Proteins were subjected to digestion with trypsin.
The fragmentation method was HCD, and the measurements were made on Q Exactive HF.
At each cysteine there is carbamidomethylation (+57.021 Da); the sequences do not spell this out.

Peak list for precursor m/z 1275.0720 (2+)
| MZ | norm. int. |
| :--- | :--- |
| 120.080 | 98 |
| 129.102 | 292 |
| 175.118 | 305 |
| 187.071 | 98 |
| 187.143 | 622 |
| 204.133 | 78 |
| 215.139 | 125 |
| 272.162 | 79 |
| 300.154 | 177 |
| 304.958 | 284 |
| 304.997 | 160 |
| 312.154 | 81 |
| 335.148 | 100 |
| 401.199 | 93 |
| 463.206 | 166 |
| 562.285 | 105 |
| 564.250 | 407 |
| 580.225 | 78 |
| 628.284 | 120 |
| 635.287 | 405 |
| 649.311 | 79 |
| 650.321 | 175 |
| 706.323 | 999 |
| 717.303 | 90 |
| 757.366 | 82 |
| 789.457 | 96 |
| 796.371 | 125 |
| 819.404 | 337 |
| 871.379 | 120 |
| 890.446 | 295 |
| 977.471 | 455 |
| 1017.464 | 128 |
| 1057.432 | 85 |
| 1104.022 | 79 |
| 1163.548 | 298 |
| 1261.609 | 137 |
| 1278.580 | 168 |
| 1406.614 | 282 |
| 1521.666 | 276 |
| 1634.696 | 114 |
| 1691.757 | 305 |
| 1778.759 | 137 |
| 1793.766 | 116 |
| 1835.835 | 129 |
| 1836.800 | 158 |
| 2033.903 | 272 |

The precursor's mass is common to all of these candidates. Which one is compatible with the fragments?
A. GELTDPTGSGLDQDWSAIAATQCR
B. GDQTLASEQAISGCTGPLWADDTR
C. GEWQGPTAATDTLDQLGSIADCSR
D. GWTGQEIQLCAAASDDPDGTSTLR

Answer: A (GELTDPTGSGLDQDWSAIAATQCR).

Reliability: confident, 99%
Peak identities: 175.118 -> y1 | 335.148 -> y2 | 463.206 -> y3 | 564.250 -> y4 | 635.287 -> y5 | 706.323 -> y6 | 819.404 -> y7 | 890.446 -> y8 | 977.471 -> y9 | 1163.548 -> y10 | 1278.580 -> y11 | 1406.614 -> y12 | 1521.666 -> y13 | 1691.757 -> y15 | 1835.835 -> y17 | 2033.903 -> y19 | 1017.464 -> y19++ | 187.071 -> b2 | 300.154 -> b3 | 401.199 -> b4 | 272.162 -> a3 | 187.143 -> int(LT-CO) | 215.139 -> int(LT)